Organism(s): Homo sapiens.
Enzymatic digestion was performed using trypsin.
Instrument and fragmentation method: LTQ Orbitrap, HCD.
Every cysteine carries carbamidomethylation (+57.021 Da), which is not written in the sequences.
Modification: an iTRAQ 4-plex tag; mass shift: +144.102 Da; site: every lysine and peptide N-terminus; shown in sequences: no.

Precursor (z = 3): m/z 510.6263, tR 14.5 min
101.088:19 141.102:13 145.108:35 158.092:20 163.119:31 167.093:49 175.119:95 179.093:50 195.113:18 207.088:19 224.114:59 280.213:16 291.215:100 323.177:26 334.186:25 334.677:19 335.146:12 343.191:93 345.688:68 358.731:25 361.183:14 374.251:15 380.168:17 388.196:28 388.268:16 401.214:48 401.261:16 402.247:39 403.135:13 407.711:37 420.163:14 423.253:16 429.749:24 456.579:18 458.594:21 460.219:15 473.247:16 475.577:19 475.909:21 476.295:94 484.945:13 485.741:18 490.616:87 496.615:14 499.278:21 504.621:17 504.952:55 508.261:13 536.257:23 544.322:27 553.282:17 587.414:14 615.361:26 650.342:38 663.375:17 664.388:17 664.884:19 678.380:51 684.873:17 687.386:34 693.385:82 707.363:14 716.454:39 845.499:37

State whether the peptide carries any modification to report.
No.

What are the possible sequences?
GKLEEQRPER
Confidence: 0.99
Close rivals: none close

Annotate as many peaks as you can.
{"175.119": "y1", "401.214": "y3", "343.191": "y5²⁺", "407.711": "y6²⁺", "587.414": "b3", "716.454": "b4", "358.731": "b4²⁺", "845.499": "b5", "423.253": "b5²⁺", "678.380": "b9²⁺", "158.092": "y1-NH3", "334.186": "y5-H2O²⁺", "334.677": "y5-NH3²⁺", "504.621": "prec-H2O³⁺", "504.952": "prec-NH3³⁺", "145.108": "intact tag"}